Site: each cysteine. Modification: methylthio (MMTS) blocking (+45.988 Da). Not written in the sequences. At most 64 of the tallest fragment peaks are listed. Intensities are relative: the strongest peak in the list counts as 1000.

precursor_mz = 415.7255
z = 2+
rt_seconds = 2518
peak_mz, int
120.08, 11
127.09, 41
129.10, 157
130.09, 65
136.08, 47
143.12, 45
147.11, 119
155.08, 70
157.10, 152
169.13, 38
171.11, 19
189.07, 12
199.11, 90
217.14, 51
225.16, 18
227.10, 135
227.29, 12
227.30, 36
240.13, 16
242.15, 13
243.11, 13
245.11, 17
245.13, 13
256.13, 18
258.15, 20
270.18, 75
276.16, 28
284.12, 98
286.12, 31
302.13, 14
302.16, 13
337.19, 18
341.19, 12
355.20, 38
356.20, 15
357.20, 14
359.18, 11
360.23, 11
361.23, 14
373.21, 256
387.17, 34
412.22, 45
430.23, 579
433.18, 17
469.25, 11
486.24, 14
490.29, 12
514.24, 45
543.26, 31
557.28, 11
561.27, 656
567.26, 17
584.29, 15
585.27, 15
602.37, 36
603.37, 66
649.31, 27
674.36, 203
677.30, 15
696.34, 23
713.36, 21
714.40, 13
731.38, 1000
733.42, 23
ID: VGIMGPEK (prob. 99%)
Mods: none
Theoretical neutral mass: 829.4368 Da
Matched intensity: 85%
Cleavages seen: 7 of 7
Precursor neutral mass: 829.436 Da
Order not shown by the fragments: none
Fragment matches: [(127.09, "internal GP-CO"), (129.10, "a2+"), (130.09, "y1-NH3+"), (143.12, "internal GI-CO"), (147.11, "y1+"), (155.08, "internal GP"), (157.10, "b2+"), (171.11, "internal GI"), (189.07, "internal MG"), (199.11, "internal PE-CO"), (217.14, "internal IM-CO"), (227.10, "internal PE"), (245.13, "internal IM"), (258.15, "y2-H2O+"), (270.18, "b3+"), (276.16, "y2+"), (284.12, "internal GPE"), (286.12, "internal MGP"), (302.16, "internal GIM"), (355.20, "y3-H2O+"), (359.18, "internal GIMG"), (373.21, "y3+"), (412.22, "y4-H2O+"), (430.23, "y4+"), (543.26, "y5-H2O+"), (561.27, "y5+"), (674.36, "y6+"), (713.36, "y7-H2O+"), (731.38, "y7+")]

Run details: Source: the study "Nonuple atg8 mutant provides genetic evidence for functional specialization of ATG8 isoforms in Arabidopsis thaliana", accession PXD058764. Taxon: Arabidopsis thaliana. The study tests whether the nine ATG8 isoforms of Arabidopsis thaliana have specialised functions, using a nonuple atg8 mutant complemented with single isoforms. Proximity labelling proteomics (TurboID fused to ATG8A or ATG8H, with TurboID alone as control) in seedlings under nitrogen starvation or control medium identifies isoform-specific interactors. Conditions of this sample: strain: Col-0; material: seedlings, 7-day-old; extract: streptavidin pull-down of biotinylated proteins, on-bead trypsin digest. Proteolysis was carried out with trypsin. Fragmentation was carried out by HCD, with Orbitrap Exploris 480 as the instrument.